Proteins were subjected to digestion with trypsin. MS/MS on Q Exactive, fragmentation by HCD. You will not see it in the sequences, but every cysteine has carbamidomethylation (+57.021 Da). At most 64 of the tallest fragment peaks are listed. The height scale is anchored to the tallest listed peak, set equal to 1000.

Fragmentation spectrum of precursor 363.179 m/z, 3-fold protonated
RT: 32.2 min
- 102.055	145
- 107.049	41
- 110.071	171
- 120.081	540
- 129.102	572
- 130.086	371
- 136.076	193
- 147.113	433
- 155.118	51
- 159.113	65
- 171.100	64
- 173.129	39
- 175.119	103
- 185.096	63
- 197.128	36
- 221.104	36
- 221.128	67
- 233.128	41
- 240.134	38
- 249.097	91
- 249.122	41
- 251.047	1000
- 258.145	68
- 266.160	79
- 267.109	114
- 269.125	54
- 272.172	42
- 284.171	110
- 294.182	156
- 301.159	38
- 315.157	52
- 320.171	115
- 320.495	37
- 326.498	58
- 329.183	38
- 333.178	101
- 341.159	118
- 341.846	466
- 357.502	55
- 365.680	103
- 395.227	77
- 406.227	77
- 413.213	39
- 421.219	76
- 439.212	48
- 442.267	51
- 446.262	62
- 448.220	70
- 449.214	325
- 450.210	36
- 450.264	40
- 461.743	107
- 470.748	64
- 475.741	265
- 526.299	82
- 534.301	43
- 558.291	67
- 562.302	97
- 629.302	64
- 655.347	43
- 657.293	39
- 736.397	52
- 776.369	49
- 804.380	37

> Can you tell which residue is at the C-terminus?
K = lysine.

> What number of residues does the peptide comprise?
Length: 8 residues.

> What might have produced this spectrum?
M(+15.99)ERPYTFK 99%

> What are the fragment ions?
y1 (147.113); y2 (294.182); y3 (395.227); y4 (558.291); y5 (655.347); y6++ (406.227); y7++ (470.748); y1-H2O (129.102); y1-NH3 (130.086); y7-H2O++ (461.743); b5-CH4SO (629.302); parent-CH4SO+++ (341.846); parent-NH3+++ (357.502); immonium E (102.055); immonium F (120.081); immonium Y (136.076)